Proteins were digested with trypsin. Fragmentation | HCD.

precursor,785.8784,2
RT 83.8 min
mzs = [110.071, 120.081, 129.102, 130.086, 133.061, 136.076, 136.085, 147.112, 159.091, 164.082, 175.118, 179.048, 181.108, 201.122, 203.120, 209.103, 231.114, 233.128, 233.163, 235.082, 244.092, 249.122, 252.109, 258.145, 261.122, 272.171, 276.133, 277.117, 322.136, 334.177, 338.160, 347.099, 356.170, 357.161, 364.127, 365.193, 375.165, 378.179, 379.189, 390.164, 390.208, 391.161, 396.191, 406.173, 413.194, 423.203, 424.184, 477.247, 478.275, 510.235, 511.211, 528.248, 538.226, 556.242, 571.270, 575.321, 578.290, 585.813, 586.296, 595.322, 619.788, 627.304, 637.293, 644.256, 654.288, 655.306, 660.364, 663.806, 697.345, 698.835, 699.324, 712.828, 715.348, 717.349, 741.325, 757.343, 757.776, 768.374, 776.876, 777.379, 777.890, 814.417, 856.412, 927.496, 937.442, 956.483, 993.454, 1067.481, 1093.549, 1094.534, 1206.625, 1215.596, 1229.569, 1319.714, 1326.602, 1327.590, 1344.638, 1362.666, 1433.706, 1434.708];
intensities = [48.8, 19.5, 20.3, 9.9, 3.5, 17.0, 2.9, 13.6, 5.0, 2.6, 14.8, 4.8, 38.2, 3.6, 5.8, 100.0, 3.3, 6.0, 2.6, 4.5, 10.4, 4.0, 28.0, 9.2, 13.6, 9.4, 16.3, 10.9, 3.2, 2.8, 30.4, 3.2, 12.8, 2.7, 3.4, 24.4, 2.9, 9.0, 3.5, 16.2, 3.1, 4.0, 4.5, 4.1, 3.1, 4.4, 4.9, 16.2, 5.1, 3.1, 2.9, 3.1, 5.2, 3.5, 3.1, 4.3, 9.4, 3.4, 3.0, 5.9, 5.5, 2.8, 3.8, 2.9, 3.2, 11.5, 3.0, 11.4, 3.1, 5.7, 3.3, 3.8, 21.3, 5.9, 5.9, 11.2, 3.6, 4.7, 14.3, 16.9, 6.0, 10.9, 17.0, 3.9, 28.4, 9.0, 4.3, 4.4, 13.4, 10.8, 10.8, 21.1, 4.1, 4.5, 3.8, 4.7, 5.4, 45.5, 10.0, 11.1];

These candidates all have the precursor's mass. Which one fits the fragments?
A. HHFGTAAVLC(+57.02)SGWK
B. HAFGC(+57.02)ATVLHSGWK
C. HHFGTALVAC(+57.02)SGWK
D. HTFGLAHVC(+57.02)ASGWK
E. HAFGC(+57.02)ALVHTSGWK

Final answer: E, HAFGC(+57.02)ALVHTSGWK.

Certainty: 99%
Annotation: imm(H) = 110.071, imm(F) = 120.081, y1-H2O = 129.102, y1-NH3 = 130.086, y1 = 147.112, imm(W) = 159.091, a2 = 181.108, b2 = 209.103, internal-AFG = 276.133, b3-H2O = 338.160, b3 = 356.170, y3 = 390.208, b4 = 413.194, y4 = 477.247, y10-NH3(2+) = 571.270, y5 = 578.290, b12(2+) = 619.788, b6 = 644.256, y6-H2O = 697.345, b13(2+) = 712.828, y6 = 715.348, y13(2+) = 717.349, b7 = 757.343, p-H2O(2+) = 776.876, p-NH3(2+) = 777.379, y7 = 814.417, b8 = 856.412, y8 = 927.496, b9 = 993.454, b10 = 1094.534, y11 = 1215.596, y12-H2O = 1344.638, y12 = 1362.666, y13 = 1433.706, y13 M+1 = 1434.708